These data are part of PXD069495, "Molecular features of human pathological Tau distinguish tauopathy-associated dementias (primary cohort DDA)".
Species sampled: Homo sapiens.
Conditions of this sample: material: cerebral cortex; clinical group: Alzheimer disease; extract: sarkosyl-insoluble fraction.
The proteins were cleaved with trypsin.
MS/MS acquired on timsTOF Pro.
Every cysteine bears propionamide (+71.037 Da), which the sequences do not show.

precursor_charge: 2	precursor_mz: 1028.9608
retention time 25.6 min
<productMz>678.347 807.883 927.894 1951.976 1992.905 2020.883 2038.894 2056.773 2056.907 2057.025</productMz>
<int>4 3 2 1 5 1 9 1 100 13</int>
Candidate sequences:
#1 EQADYCVSHM[Oxidation]KPYVDGK (confidence 60%)
Neutral mass: 2055.907 Da
Fragment annotation:
* 678.347 = y6
* 2056.907 = p